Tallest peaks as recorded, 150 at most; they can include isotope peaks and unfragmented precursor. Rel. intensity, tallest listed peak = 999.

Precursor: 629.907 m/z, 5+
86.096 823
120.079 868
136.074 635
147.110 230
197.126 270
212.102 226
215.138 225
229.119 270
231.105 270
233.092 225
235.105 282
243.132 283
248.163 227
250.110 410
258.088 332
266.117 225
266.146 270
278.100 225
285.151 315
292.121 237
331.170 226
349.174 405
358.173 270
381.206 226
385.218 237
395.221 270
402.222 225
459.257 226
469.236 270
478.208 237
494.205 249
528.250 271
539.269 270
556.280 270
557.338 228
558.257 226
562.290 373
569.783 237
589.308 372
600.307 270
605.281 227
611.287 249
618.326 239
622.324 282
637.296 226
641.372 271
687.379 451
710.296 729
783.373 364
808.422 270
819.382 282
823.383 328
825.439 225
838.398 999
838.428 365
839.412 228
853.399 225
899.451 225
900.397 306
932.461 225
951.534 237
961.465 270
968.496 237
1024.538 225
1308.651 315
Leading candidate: FQEHLQLQNLGINPANIGFSTLTMESDK - fairly high
PTMs: none
Matched intensity: 27%
Bond coverage: 9 of 27
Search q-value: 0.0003
Measured neutral mass: 3144.499 Da
Labelled peaks:
- immonium L/I, 86.096
- immonium F, 120.079
- y1+, 147.110
- y3+, 349.174
- y4+, 478.208
- b9++, 569.783
- internal-PANIGF, 600.307
- b5-H2O+, 637.296
- y6+, 710.296
- b6+, 783.373
- b14-NH3++, 808.422
- y7+, 823.383
- b8+, 1024.538
- b11+, 1308.651

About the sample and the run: The specimen is from Homo sapiens. Tryptic digest of 4 µg cell lysate injected directly onto a 2 m, 100 µm i.d. monolithic silica C18 capillary column; 8 h gradient at 500 nL/min; TripleTOF 5600. Recorded for this sample: strain: 201B7 induced pluripotent stem cell line (passage 32); material: cell lysate tryptic digest. Digestion enzyme: trypsin. The instrument in this experiment was TripleTOF 5600.